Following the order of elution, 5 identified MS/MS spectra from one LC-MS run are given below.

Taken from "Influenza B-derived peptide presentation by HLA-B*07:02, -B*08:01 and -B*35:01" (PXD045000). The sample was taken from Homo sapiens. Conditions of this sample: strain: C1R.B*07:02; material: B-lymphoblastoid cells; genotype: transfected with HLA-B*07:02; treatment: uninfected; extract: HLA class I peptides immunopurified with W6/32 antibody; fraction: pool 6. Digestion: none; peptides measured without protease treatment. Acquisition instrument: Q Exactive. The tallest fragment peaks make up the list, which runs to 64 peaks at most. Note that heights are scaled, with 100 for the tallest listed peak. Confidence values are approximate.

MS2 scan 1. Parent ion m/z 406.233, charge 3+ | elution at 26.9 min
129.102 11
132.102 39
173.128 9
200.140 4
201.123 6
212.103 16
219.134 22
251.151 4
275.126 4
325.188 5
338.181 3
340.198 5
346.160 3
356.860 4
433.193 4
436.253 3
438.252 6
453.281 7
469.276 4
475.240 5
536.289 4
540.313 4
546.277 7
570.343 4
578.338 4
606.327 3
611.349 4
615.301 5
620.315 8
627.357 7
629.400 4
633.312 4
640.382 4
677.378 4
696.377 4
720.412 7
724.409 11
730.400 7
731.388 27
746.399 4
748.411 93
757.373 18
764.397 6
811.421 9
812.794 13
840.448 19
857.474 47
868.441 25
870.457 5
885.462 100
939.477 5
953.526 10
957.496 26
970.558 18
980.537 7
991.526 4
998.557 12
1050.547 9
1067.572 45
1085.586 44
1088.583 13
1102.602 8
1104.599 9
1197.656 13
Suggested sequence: KPNISAHHISL [99%]
Chemical formula: C54H89N17O15
Explained intensity: 73%
Cleavages seen: 10 of 10
Stretches of unproven order: none
Explained peaks: y1 at 132.102; y2-H2O at 201.123; internal PN at 212.103; y2 at 219.134; internal HI at 251.151; internal HH at 275.126; internal PNI at 325.188; internal HIS at 338.181; b3 at 340.198; internal AHH at 346.160; internal SAHH at 433.193; b4-NH3 at 436.253; b4 at 453.281; y4 at 469.276; internal HHIS at 475.240; y10-NH3^2 at 536.289; b5 at 540.313; y5 at 606.327; b6 at 611.349; internal PNISAH at 620.315; y6 at 677.378; a7 at 720.412; b7-H2O at 730.400; b7-NH3 at 731.388; y7-H2O at 746.399; b7 at 748.411; y7 at 764.397; a8 at 857.474; b8-NH3 at 868.441; b8 at 885.462; a9 at 970.558; b9-H2O at 980.537; y9 at 991.526; b9 at 998.557; b10-H2O at 1067.572; b10 at 1085.586; y10 at 1088.583

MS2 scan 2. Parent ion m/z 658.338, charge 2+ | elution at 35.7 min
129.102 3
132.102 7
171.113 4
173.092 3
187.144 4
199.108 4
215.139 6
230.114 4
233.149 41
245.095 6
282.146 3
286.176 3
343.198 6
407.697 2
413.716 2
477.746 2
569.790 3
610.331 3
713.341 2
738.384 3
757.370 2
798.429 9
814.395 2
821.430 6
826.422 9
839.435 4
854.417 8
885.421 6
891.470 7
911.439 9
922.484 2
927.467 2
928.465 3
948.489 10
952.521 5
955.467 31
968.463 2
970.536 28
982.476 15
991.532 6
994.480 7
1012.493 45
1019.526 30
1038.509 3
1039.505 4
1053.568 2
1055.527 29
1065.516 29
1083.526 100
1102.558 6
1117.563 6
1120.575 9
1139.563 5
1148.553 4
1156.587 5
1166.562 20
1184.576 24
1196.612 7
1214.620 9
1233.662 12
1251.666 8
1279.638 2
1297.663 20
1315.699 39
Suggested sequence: TPM(ox)PRNIEGATL [99%]
Chemical formula: C55H94N16O19S
Explained intensity: 73%
Cleavages seen: 9 of 11
Stretches of unproven order: P4-N6
Explained peaks: y1 at 132.102; a2 at 171.113; internal AT at 173.092; b2 at 199.108; y2-H2O at 215.139; internal GAT at 230.114; y2 at 233.149; internal PM(ox) at 245.095; b3-CH4SO at 282.146; y3-H2O at 286.176; y4-H2O at 343.198; b7^2 at 413.716; internal PRNIE at 610.331; b6 at 713.341; a7 at 798.429; b7 at 826.422; b8-CH4SO at 891.470; a8 at 927.467; b9-CH4SO at 948.489; y9-H2O at 952.521; b8 at 955.467; y9 at 970.536; b9-H2O at 994.480; b9 at 1012.493; b10-CH4SO at 1019.526; y10-CH4SO at 1053.568; a10 at 1055.527; b10-H2O at 1065.516; b10 at 1083.526; y10 at 1117.563; b11-CH4SO at 1120.575; b11-H2O at 1166.562; b11 at 1184.576; y11-H2O at 1196.612; y11 at 1214.620

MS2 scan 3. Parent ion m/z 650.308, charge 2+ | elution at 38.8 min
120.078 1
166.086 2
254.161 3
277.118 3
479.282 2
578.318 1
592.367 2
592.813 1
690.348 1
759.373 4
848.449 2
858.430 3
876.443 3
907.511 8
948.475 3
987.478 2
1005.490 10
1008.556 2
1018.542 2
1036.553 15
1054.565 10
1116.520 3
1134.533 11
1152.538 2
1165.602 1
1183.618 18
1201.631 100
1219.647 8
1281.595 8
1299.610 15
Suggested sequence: MPWFKSVEEF [90%]
Chemical formula: C63H86N12O16S
Explained intensity: 24%
Cleavages seen: 4 of 9
Stretches of unproven order: M1-K5, S6-V7
Explained peaks: y1 at 166.086; y2-H2O at 277.118; b5 at 690.348; b6-H2O at 759.373; a7 at 848.449; b7-H2O at 858.430; b7 at 876.443; b8-H2O at 987.478; b8 at 1005.490; b9-H2O at 1116.520; b9 at 1134.533; p at 1299.610

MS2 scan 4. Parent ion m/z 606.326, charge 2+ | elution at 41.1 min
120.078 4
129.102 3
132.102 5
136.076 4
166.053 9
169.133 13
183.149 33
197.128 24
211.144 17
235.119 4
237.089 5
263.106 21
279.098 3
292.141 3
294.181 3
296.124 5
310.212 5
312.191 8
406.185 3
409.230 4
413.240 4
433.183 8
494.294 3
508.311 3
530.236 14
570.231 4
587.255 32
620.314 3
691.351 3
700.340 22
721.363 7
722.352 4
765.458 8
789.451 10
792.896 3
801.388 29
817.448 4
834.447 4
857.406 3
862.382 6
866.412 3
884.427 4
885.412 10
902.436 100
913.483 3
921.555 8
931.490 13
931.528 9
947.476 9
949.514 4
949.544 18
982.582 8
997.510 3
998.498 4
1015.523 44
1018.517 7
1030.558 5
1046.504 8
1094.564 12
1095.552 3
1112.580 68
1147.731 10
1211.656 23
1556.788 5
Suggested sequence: VPITTLGPHNY [99%]
Chemical formula: C56H86N14O16
Explained intensity: 68%
Cleavages seen: 10 of 10
Stretches of unproven order: none
Explained peaks: immonium Y at 136.076; a2 at 169.133; internal PI-CO at 183.149; b2 at 197.128; internal PI at 211.144; internal PH at 235.119; y2-NH3 at 279.098; internal GPH at 292.141; internal PIT-H2O at 294.181; y2 at 296.124; b3 at 310.212; internal PIT at 312.191; internal GPHN at 406.185; internal PITT at 413.240; y3 at 433.183; b5-H2O at 494.294; y4 at 530.236; y5-NH3 at 570.231; y5 at 587.255; y6 at 700.340; y7 at 801.388; y8-H2O at 884.427; y8-NH3 at 885.412; y8 at 902.436; y9-H2O at 997.510; y9-NH3 at 998.498; y9 at 1015.523; b10 at 1030.558; y10-H2O at 1094.564; y10-NH3 at 1095.552; y10 at 1112.580

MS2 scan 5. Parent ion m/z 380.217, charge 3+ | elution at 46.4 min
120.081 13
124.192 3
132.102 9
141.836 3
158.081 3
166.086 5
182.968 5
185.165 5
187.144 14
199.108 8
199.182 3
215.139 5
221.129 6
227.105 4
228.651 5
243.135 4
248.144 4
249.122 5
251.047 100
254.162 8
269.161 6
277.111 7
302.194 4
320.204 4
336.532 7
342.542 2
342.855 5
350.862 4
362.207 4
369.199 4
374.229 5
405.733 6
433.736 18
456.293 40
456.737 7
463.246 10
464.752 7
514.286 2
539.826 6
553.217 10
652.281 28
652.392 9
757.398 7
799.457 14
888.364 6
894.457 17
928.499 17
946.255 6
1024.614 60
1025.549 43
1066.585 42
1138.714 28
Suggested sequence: LPEFNRLHL [99%]
Chemical formula: C53H83N15O13
Explained intensity: 19%
Cleavages seen: 7 of 8
Stretches of unproven order: N5-R6
Explained peaks: immonium F at 120.081; y1 at 132.102; y2 at 269.161; y7^2 at 464.752; y5 at 652.392; b6 at 757.398; y6 at 799.457; y7 at 928.499; y8 at 1025.549